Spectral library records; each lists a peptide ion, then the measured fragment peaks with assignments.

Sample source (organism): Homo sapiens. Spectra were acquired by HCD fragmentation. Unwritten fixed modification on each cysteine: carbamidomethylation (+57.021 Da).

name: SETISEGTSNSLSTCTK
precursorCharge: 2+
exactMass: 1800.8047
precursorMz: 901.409
peaks:
  187.1436: 0.13  # TI-CO internal
  189.0868: 0.13  # a2
  201.1238: 0.04  # IS internal
  215.1377: 0.05  # TI internal
  217.0821: 0.27  # b2
  274.1016: 0.04  # SEG internal
  300.1186: 0.60  # b3-H2O
  318.1294: 0.61  # b3
  332.7388: 0.04
  385.2075: 0.06
  403.2168: 0.04
  408.1910: 0.07  # y3
  413.2031: 0.22  # b4-H2O
  500.2327: 0.05  # b5-H2O
  509.2359: 0.16  # y4
  560.6060: 0.29
  596.2699: 0.37  # y5
  611.2671: 0.05
  644.8461: 0.23
  686.3134: 0.05  # y13++
  709.3558: 0.08  # y6
  710.3459: 0.05
  774.0887: 0.06
  784.3751: 0.04  # y15-H2O++
  796.3876: 0.23  # y7
  910.4311: 0.19  # y8
  997.4653: 0.28  # y9
  1098.5054: 0.16  # y10
  1137.5396: 0.05
  1138.5128: 0.07  # y11-NH3
  1142.5480: 0.05
  1155.5309: 0.65  # y11
  1266.5621: 0.06  # y12-H2O
  1267.5432: 0.05  # y12-NH3
  1284.5652: 0.38  # y12
  1353.5905: 0.20  # y13-H2O
  1355.6108: 0.05
  1371.6084: 1.00  # y13
  1578.1290: 0.07
  1833.2566: 0.06
Chance of being right: 99%